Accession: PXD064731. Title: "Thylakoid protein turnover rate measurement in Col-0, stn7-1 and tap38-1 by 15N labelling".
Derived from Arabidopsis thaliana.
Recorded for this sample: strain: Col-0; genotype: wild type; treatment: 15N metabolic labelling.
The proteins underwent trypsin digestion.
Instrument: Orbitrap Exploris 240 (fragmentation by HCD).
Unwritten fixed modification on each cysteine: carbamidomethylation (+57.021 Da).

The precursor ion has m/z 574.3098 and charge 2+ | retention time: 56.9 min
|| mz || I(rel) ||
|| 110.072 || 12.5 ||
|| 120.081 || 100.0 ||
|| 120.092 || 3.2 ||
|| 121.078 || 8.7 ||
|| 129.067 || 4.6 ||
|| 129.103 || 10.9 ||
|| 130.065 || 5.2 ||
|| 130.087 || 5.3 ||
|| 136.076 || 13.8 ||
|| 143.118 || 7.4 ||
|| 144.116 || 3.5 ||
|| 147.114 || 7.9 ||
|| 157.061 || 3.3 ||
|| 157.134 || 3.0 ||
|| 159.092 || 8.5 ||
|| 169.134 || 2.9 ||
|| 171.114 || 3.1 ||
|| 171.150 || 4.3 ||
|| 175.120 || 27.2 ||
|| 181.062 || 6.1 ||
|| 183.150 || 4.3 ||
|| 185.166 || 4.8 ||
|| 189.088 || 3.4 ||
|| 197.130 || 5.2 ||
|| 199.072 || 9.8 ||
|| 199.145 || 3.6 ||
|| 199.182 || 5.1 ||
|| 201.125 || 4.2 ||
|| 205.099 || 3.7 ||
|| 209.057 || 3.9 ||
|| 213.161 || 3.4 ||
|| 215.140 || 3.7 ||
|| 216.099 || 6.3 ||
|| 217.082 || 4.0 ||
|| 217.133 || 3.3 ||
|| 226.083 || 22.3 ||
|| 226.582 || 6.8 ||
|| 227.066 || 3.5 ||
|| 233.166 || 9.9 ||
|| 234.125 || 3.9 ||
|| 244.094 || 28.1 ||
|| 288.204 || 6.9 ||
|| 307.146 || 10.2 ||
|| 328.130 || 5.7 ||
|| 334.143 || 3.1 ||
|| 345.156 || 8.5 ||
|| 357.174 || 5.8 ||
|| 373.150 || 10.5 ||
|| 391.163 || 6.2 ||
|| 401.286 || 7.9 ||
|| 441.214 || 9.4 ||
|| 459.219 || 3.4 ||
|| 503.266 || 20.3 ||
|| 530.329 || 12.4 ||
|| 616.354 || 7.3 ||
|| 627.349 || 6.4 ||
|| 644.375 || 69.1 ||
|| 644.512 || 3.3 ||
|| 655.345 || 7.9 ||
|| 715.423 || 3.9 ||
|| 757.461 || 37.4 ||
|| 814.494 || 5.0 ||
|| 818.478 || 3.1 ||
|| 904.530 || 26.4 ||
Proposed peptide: ENFINELIR (firm, 99%)
Modifications: none | Calculated monoisotopic mass: 1146.6033 Da | Error: +1.5 ppm | Explained intensity: 56% | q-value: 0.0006 | From protein: Large ribosomal subunit protein uL30y (RPL7B, P60040) | Position in protein: 231-239 | Order not fixed by the main ion series: E1-N2
Assigned peaks:
m/z 120.081: imm. F
m/z 644.375: y5
m/z 757.461: y6
m/z 244.094: b2
m/z 175.120: y1
m/z 904.530: y7
m/z 226.083: b2-H2O
m/z 530.329: y4
m/z 373.150: b3-H2O
m/z 401.286: y3
m/z 288.204: y2
m/z 627.349: y5-NH3
m/z 216.099: a2
m/z 391.163: b3
m/z 227.066: b2-NH3